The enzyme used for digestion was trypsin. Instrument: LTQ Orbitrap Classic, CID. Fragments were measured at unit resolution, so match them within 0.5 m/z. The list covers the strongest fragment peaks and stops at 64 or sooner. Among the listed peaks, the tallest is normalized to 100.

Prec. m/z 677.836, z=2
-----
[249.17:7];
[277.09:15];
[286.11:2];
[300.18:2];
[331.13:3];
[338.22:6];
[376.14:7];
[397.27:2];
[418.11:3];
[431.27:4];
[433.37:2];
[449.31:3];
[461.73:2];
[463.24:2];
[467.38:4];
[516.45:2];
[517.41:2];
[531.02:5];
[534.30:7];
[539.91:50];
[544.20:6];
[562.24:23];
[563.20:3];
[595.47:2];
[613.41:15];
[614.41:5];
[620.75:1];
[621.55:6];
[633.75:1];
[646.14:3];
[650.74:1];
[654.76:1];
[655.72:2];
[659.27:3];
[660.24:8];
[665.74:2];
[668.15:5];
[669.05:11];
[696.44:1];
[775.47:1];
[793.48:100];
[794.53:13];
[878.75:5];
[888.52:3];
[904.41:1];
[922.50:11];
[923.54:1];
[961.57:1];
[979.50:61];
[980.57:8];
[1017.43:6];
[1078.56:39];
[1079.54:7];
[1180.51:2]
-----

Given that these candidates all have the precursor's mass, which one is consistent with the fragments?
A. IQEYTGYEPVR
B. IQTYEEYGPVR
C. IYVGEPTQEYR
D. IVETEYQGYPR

C, that is, IYVGEPTQEYR.

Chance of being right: 0.99
Labelled peaks: y2 +YR = 338.22, y3 +E = 467.38, y6 +PTQ = 793.48, y7 +E = 922.50, y8 +G = 979.50, y9 +V = 1078.56, y9^2+ = 539.91, y10^2+ +Y = 621.55, b2 +IY = 277.09, b3 +V = 376.14, b5 +GE = 562.24, b6 +P = 659.27, b8 +TQ = 888.52, b9 +E = 1017.43, b10 +Y = 1180.51, y3-18 = 449.31, b5-18 = 544.20, a2 = 249.17, a5 = 534.30, precursor-18^2+ = 669.05, b5 M+1 = 563.20, y6 M+1 = 794.53, y7 M+1 = 923.54, y8 M+1 = 980.57, y9 M+1 = 1079.54